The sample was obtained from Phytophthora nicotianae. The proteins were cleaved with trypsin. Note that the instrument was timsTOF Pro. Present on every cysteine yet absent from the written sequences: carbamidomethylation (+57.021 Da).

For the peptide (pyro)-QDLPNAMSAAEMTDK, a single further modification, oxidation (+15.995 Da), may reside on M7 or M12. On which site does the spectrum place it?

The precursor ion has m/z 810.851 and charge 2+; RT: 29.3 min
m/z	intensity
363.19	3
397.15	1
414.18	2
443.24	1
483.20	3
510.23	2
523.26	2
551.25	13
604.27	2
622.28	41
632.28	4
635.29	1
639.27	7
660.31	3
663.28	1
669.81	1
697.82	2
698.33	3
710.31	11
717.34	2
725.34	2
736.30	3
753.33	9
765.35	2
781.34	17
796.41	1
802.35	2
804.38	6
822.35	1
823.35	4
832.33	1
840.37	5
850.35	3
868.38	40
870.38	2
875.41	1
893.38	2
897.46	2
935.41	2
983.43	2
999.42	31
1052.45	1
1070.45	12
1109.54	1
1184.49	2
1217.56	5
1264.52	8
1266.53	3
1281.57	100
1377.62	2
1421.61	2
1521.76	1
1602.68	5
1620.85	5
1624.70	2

Position of the modification: M12. Written out: (pyro)-QDLPNAMSAAEM(ox)TDK. Localization to M12 is in line with y6 at 710.31, y7 at 781.34 and y8 at 868.38; localization to M7 is not.

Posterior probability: 0.99
Annotated peaks: [(622.28, "b6"), (868.38, "y8"), (999.42, "y9"), (781.34, "y7"), (551.25, "b5"), (1070.45, "y10"), (710.31, "y6"), (753.33, "b7"), (1264.52, "y12-NH3"), (639.27, "y5"), (804.38, "y8-CH4SO"), (840.37, "b8"), (1217.56, "y12-CH4SO"), (632.28, "y12-H2O 2+"), (850.35, "y8-H2O"), (363.19, "y3"), (736.30, "b7-NH3"), (1184.49, "y11"), (414.18, "int(PNAM)"), (510.23, "y4"), (1377.62, "y13-NH3"), (802.35, "prec-NH3 2+"), (697.82, "y13 2+"), (717.34, "y7-CH4SO"), (893.38, "b9-H2O"), (604.27, "b6-H2O"), (1052.45, "y10-H2O"), (822.35, "b8-H2O")]